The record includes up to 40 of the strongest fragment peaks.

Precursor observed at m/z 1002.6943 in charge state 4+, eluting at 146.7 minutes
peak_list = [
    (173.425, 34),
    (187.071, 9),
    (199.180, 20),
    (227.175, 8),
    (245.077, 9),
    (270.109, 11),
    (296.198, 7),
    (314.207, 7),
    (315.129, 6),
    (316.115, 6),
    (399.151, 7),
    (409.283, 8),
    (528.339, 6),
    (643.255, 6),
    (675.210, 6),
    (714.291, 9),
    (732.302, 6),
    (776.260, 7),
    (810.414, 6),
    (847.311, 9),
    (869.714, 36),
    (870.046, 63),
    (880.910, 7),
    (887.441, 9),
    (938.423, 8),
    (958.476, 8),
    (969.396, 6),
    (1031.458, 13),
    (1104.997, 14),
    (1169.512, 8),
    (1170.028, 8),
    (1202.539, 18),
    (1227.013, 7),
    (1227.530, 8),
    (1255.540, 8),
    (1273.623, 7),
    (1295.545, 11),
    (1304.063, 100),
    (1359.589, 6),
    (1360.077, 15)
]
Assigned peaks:
mz,ion
1304.063,y(21)++
870.046,y(21)+++ iso1
869.714,y(21)+++
199.180,a(2)
1202.539,b(11)
1104.997,y(17)++
1031.458,y(16)++
1295.545,y(21)-NH3++
270.109,int PGD
887.441,b(8)
187.071,int DA
245.077,int DE
227.175,b(2)
938.423,y(15)++
958.476,b(9)
1255.540,y(20)++
1169.512,y(18)++
409.283,b(4)-H2O
399.151,int PGDE
1227.013,y(19)++
314.207,b(3)
880.910,y(14)++
296.198,b(3)-H2O
1359.589,y(22)-NH3++
316.115,int DEA
732.302,int PGDEFW
528.339,b(5)
315.129,int DAQ
Leading candidate: LISITDDEAEDAQPGDEFWDEDQDRWFFFQASGK
Reliability: 90%
Modified residues: none | Monoisotopic mass: 4006.7446 Da | Precursor error: +0.9 ppm | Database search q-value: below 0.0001 | Species: [Clostridium] asparagiforme | Measured neutral mass: 4006.748 Da | Order taken from the database: I4-T5, D6-E8, E10-D11, A12-Q13, E21-K34

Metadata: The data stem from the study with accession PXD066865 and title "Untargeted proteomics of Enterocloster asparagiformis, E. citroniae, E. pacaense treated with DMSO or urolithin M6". Conditions of this sample: material: cell lysate; treatment: vehicle (DMSO); time: 4 h. Protease for the digest: trypsin. For these measurements the instrument was Orbitrap Fusion.